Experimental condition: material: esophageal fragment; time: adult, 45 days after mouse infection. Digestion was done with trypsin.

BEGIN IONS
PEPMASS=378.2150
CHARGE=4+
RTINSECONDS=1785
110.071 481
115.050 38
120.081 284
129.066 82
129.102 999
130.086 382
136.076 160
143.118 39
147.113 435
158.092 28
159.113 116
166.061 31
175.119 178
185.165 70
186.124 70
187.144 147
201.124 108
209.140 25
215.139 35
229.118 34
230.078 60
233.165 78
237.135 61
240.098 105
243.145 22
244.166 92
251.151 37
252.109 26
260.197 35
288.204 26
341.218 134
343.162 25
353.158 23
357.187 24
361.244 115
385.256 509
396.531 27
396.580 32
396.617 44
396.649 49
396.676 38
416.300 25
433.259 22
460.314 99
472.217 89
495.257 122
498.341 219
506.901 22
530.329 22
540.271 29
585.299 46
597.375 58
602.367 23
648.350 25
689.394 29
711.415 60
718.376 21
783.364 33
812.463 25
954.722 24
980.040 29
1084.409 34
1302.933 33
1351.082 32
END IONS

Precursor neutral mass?
1508.831 Da = 4 × (m/z − 1.00728).

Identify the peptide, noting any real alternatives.
- IGGKNDLTNHVTIK | secure, 99%

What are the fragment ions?
110.071 = imm H, 129.102 = y1-H2O, 130.086 = y1-NH3, 143.118 = a2, 147.113 = y1, 243.145 = internal-GGK, 260.197 = y2, 343.162 = internal-NDL, 353.158 = internal-TNH, 357.187 = internal-GGKN, 361.244 = y3, 460.314 = y4, 585.299 = b6, 597.375 = y5, 711.415 = y6, 812.463 = y7

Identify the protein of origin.
Basement membrane-specific heparan sulfate proteoglycan core protein (A0A5K4F322), residues 2946 to 2959; the same sequence is also encoded elsewhere (other genes: 1).

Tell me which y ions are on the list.
y1, y2, y3, y4, y5, y6 and y7.

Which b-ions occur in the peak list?
b6.

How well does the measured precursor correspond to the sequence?
The error is -0.1 ppm, given a calculated m/z of 378.2150.